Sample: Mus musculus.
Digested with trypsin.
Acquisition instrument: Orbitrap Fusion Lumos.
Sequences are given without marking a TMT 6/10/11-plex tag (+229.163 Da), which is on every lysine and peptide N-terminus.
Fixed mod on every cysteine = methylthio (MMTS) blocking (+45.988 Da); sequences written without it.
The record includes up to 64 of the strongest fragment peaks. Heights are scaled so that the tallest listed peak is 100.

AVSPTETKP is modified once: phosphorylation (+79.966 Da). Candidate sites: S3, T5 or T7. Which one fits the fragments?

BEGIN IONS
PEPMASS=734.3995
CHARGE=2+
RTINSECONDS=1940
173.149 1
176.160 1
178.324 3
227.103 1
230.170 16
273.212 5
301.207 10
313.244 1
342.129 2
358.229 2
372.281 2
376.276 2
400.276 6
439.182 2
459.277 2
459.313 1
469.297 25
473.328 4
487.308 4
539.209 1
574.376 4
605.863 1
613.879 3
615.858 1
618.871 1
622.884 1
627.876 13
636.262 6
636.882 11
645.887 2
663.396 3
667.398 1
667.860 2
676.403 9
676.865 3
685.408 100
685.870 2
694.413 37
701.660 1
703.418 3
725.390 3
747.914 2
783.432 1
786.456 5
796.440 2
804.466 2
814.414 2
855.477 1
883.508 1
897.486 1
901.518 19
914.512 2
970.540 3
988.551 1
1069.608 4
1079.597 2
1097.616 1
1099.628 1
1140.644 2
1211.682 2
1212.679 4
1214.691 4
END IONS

AVS(ph)PTETKP, with S3 as the site. y5+ at 804.466 and y6+ at 901.518 will fit S3 but will not fit T5. y3+ at 574.376, y4+ at 703.418 and y6+ at 901.518: consistent with S3, not with T7.

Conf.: very high, 98%
Assigned peaks: cleaved tag at 230.17, a1+ at 273.21, b1+ at 301.21, a2+ at 372.28, b2+ at 400.28, int TK at 459.31, b3-H3PO4+ at 469.30, y2+ at 473.33, y3+ at 574.38, b8-H3PO4++ at 627.88, b5-H3PO4+ at 667.40, b8-H2O++ at 667.86, b8++ at 676.87, prec-H3PO4++ at 685.41, y4+ at 703.42, prec-H2O++ at 725.39, y5-H2O+ at 786.46, b6-H3PO4+ at 796.44, y5+ at 804.47, y6-H2O+ at 883.51, b7-H3PO4+ at 897.49, y6+ at 901.52, y7-H3PO4+ at 970.54, y8-H3PO4+ at 1069.61